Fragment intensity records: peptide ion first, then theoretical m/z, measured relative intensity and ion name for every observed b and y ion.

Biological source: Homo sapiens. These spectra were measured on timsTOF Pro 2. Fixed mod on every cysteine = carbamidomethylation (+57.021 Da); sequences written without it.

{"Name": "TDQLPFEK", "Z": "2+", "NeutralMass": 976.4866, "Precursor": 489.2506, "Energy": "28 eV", "mass": [276.16,345.14,423.22,458.22,520.28,555.28,633.36,761.42,876.45], "i": [25,60,30,30,100,23,45,49,28], "label": ["y2","b3","y3","b4","y4","b5","y5","y6","y7"]}

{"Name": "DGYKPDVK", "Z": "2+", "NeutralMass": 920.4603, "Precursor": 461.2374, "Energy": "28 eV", "mass": [246.18,336.12,361.21,458.26,464.21,561.27,586.36,676.29,749.42,775.36,806.44], "i": [55,10,18,100,32,53,47,91,13,15,12], "label": ["y2","b3","y3","y4","b4","b5","y5","b6","y6","b7","y7"]}

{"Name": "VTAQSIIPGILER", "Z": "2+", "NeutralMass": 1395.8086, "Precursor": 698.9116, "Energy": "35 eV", "mass": [201.12,304.16,400.22,417.25,487.25,530.33,587.35,600.34,684.40,713.42,797.49,810.47,910.57,997.60,1093.66,1125.66,1196.70], "i": [19,24,27,5,53,5,24,38,100,36,74,21,44,20,7,15,11], "label": ["b2","y2","b4","y3","b5","y4","y5","b6","y6","b7","y7","b8","y8","y9","b11","y10","y11"]}

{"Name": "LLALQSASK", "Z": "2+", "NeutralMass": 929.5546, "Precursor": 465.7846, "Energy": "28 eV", "mass": [227.18,234.14,298.21,305.18,392.21,520.27,633.36,704.39,817.48], "i": [26,36,18,23,58,43,68,100,27], "label": ["b2","y2","b3","y3","y4","y5","y6","y7","y8"]}

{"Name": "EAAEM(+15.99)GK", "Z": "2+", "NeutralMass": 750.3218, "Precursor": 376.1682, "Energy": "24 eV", "mass": [204.13,351.17,480.21,551.25,622.29], "i": [31,100,60,79,35], "label": ["y2","y3","y4","y5","y6"]}

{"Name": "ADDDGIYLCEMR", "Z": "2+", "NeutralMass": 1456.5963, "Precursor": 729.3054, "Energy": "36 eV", "mass": [435.20,587.23,595.23,708.32,871.38,1271.54], "i": [100,58,65,19,75,19], "label": ["y3","b6","y4","y5","y6","y10"]}

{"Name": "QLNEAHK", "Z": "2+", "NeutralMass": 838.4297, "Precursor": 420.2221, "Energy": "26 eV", "mass": [284.17,355.21,484.25,485.24,556.27,598.29,693.33,711.38], "i": [39,70,36,34,11,100,19,31], "label": ["y2","y3","y4","b4","b5","y5","b6","y6"]}